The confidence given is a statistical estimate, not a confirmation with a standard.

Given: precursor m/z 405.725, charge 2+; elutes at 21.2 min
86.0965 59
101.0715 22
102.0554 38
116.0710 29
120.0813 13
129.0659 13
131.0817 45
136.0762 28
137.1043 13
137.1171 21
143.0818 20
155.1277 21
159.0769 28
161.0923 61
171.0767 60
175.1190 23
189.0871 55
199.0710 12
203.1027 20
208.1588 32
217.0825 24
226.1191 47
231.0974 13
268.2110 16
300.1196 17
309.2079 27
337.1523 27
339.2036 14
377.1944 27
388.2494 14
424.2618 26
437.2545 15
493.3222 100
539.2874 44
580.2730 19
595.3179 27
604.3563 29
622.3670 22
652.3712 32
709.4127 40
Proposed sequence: TSEPQLK(+8.01)
ID confidence: very strong
Mods: a heavy SILAC label on K7 | Chemical formula: C28[13C]6H59N7[15N]2O13 | Calculated monoisotopic mass: 809.4374 Da | Explained intensity: 45% | Backbone bonds with an ion: 4 of 6 | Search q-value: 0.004 | Protein match: Uncharacterized protein C11orf98 (C11orf98, E9PRG8) | Protein positions: 97-103 | Taxon: Homo sapiens | Order taken from the database: T1-S2, P4-Q5
Labelled peaks:
86.0965 59 immonium L/I
101.0715 22 immonium Q
102.0554 38 immonium E
116.0710 29 n/a
120.0813 13 n/a
129.0659 13 n/a
131.0817 45 n/a
136.0762 28 n/a
137.1043 13 n/a
137.1171 21 y_1-H2O
143.0818 20 n/a
155.1277 21 y_1
159.0769 28 n/a
161.0923 61 a_2
171.0767 60 b_2-H2O
175.1190 23 n/a
189.0871 55 b_2
199.0710 12 n/a
203.1027 20 n/a
208.1588 32 n/a
217.0825 24 n/a
226.1191 47 n/a
231.0974 13 n/a
268.2110 16 y_2
300.1196 17 b_3-H2O
309.2079 27 n/a
337.1523 27 n/a
339.2036 14 int. PQL
377.1944 27 n/a
388.2494 14 n/a
424.2618 26 n/a
437.2545 15 n/a
493.3222 100 y_4
539.2874 44 n/a
580.2730 19 n/a
595.3179 27 n/a
604.3563 29 y_5-H2O
622.3670 22 y_5
652.3712 32 n/a
709.4127 40 n/a

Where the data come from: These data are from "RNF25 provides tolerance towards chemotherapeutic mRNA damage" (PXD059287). The sample material stems from Homo sapiens. Conditions of this sample: strain: HAP1; material: cells; dose: 5 µM; time: 4 hours; extract: diGly (ubiquitin remnant) peptide enrichment. The proteins underwent trypsin digestion. Spectra were acquired by HCD fragmentation; the instrument was Q Exactive Plus.